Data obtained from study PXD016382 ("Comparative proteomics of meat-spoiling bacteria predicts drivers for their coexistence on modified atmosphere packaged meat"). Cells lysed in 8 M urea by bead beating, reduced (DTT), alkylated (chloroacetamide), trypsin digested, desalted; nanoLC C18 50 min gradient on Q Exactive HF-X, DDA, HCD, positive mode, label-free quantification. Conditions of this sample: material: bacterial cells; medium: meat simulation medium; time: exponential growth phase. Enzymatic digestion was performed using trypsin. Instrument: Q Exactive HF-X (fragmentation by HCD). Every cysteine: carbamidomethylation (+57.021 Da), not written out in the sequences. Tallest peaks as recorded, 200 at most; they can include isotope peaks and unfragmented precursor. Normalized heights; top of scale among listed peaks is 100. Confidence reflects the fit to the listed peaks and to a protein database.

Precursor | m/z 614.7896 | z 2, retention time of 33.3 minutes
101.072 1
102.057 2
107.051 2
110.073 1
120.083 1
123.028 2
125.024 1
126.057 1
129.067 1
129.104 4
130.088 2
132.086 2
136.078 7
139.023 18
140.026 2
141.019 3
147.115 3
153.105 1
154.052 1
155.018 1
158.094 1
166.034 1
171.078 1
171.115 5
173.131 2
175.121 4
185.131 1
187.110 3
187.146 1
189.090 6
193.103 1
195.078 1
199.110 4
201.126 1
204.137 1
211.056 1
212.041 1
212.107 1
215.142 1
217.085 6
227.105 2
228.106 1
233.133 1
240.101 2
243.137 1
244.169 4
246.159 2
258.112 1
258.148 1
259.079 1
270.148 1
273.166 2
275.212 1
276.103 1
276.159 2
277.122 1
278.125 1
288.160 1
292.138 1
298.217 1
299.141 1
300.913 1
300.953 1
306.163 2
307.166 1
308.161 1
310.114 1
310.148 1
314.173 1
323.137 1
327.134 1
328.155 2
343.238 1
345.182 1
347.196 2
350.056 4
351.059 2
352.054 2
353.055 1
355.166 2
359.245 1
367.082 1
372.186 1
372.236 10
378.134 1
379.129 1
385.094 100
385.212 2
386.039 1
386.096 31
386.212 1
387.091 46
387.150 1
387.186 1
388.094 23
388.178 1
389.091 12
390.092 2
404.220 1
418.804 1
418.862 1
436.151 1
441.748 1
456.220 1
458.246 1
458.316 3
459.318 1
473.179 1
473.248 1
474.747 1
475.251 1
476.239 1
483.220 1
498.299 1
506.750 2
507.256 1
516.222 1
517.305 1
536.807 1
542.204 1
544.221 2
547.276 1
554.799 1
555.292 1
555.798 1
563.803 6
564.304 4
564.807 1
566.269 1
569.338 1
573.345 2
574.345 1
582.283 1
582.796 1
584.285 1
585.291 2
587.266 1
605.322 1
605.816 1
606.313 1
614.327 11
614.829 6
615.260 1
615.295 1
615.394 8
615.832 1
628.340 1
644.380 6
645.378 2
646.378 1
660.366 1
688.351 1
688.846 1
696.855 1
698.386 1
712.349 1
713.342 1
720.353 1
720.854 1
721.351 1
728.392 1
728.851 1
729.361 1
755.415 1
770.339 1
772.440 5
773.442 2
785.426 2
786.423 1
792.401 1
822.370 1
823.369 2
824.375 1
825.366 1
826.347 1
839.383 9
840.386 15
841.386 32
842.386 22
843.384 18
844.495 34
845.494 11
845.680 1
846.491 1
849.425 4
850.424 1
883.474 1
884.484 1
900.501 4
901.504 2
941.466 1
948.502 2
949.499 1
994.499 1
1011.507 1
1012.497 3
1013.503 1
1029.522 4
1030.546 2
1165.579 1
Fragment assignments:
147.115,y1 +K
276.159,y2 +E
404.220,y3 +Q
517.305,y4 +L
792.401,y6 +M(+15.99)Q
849.425,y7 +G
1012.497,y8 +Y
506.750,y8^2+
217.085,b2 +SE
129.104,y1-H2O
130.088,y1-NH3
258.148,y2-H2O
386.212,y3-H2O
628.340,y5-NH3
785.426,y7-CH4SO
474.747,y8-CH4SO^2+
189.090,a2
101.072,Q immonium
102.057,E immonium
136.078,Y immonium
507.256,y8^2+ M+1
786.423,y7-CH4SO M+1
850.424,y7 M+1
1013.503,y8 M+1
Best match: SEYGM(+15.99)QLQEK
ID confidence: 90%
PTMs: oxidation on M5; Formula: C51H81N13O20S; Theoretical neutral mass: 1227.5442 Da; Precursor mass error: +16.7 ppm; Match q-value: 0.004; From protein: Small ribosomal subunit protein uS4 (rpsD, A0AAW9JZZ5); Position in protein: 45-54; Protein's organism: Carnobacterium maltaromaticum; Neutral mass: 1227.565 Da; Specificity: one end was not made by the enzyme; Order taken from the database: S1-E2, M5-Q6